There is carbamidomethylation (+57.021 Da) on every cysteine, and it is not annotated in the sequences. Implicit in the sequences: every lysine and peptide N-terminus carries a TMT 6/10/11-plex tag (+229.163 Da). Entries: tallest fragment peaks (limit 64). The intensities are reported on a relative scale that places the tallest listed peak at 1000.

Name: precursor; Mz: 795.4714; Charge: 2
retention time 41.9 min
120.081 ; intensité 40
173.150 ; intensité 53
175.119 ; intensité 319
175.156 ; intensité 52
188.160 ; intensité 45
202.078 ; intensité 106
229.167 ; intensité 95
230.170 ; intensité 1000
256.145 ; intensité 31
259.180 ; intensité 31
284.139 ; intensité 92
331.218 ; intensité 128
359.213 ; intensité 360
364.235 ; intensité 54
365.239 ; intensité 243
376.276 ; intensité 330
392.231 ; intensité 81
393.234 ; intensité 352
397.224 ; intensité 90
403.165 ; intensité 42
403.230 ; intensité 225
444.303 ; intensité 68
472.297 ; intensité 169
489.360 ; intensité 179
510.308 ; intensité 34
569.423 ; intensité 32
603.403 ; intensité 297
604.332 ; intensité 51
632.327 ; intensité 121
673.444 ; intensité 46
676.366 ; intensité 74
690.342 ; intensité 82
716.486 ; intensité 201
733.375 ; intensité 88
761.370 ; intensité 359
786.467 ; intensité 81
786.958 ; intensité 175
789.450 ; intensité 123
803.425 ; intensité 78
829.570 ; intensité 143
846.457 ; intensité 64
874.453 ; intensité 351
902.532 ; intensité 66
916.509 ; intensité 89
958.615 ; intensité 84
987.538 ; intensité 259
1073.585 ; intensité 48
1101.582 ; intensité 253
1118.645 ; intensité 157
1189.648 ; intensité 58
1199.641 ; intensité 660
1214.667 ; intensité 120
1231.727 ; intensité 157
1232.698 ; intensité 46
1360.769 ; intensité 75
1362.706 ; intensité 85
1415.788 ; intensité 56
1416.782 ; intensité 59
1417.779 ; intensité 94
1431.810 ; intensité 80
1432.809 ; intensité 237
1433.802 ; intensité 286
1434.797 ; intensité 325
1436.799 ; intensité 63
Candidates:
1. ELCELLNLK - very strong, 99%
Mods: only the fixed ones
Calculated monoisotopic mass: 1588.9264 Da
Error: +1.2 ppm
Observed mass: 1588.928 Da
Residues the ladder does not order: none
What each peak is:
120.081 ; intensité 40 "n/a"
173.150 ; intensité 53 "n/a"
175.119 ; intensité 319 "n/a"
175.156 ; intensité 52 "n/a"
188.160 ; intensité 45 "n/a"
202.078 ; intensité 106 "n/a"
229.167 ; intensité 95 "n/a"
230.170 ; intensité 1000 "intact tag"
256.145 ; intensité 31 "n/a"
259.180 ; intensité 31 "n/a"
284.139 ; intensité 92 "n/a"
331.218 ; intensité 128 "a1+"
359.213 ; intensité 360 "b1+"
364.235 ; intensité 54 "n/a"
365.239 ; intensité 243 "n/a"
376.276 ; intensité 330 "y1+"
392.231 ; intensité 81 "n/a"
393.234 ; intensité 352 "n/a"
397.224 ; intensité 90 "n/a"
403.165 ; intensité 42 "int(LCE)"
403.230 ; intensité 225 "n/a"
444.303 ; intensité 68 "a2+"
472.297 ; intensité 169 "b2+"
489.360 ; intensité 179 "y2+"
510.308 ; intensité 34 "n/a"
569.423 ; intensité 32 "n/a"
603.403 ; intensité 297 "y3+"
604.332 ; intensité 51 "a3+"
632.327 ; intensité 121 "b3+"
673.444 ; intensité 46 "n/a"
676.366 ; intensité 74 "n/a"
690.342 ; intensité 82 "n/a"
716.486 ; intensité 201 "y4+"
733.375 ; intensité 88 "a4+"
761.370 ; intensité 359 "b4+"
786.467 ; intensité 81 "prec-H2O++"
786.958 ; intensité 175 "prec-NH3++"
789.450 ; intensité 123 "n/a"
803.425 ; intensité 78 "n/a"
829.570 ; intensité 143 "y5+"
846.457 ; intensité 64 "a5+"
874.453 ; intensité 351 "b5+"
902.532 ; intensité 66 "n/a"
916.509 ; intensité 89 "n/a"
958.615 ; intensité 84 "y6+"
987.538 ; intensité 259 "b6+"
1073.585 ; intensité 48 "a7+"
1101.582 ; intensité 253 "b7+"
1118.645 ; intensité 157 "y7+"
1189.648 ; intensité 58 "n/a"
1199.641 ; intensité 660 "n/a"
1214.667 ; intensité 120 "b8+"
1231.727 ; intensité 157 "y8+"
1232.698 ; intensité 46 "n/a"
1360.769 ; intensité 75 "n/a"
1362.706 ; intensité 85 "n/a"
1415.788 ; intensité 56 "n/a"
1416.782 ; intensité 59 "n/a"
1417.779 ; intensité 94 "n/a"
1431.810 ; intensité 80 "n/a"
1432.809 ; intensité 237 "n/a"
1433.802 ; intensité 286 "n/a"
1434.797 ; intensité 325 "n/a"
1436.799 ; intensité 63 "n/a"

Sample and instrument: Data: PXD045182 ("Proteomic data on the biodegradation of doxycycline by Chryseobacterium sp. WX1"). Sampled organism(s): Chryseobacterium sp. P567. Cells lysed in 8 M urea/1% SDS with sonication, BCA quantified, reduced, alkylated, digested; peptides TMT-labelled, pooled, fractionated by high-pH C18 UPLC; fractions analysed on Orbitrap Exploris 480. The sample: strain: WX1; material: cells; time: 24 h; medium: doxycycline degradation medium. The proteins underwent trypsin digestion. Instrument: Orbitrap Exploris 480, HCD.